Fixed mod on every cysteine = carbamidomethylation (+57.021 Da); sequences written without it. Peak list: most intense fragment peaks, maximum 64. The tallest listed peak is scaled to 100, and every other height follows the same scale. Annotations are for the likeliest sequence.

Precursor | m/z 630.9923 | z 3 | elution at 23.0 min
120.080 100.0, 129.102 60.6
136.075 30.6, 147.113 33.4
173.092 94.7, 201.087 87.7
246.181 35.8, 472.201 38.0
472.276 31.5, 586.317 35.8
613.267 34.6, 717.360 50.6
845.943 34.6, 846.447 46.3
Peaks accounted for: 147.113 -> y_1 +K | 246.181 -> y_2 +V | 472.276 -> y_4 +PE | 586.317 -> y_5 +N | 717.360 -> y_6 +M | 845.943 -> y_15²⁺ | 201.087 -> b_2 +AE | 129.102 -> y_1-H2O | 173.092 -> a_2 | 120.080 -> imm(F) | 846.447 -> y_15²⁺ 13C
Candidate: AEASLKEQAFVMNPEVK, probability 90%
Modified residues: none
Chemical formula: C83H135N21O27S
Calculated monoisotopic mass: 1889.9557 Da
Precursor error: -0.3 ppm
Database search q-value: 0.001
Precursor neutral mass: 1889.955 Da
Residues the ladder does not order: A1-E2, A3-V11, P14-E15

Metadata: Recorded for this sample: material: biological traces on historical clothing; extract: SDS-PAGE single band, trypsin digest. Proteins were digested with trypsin. Mass spectrometer: Orbitrap Astral.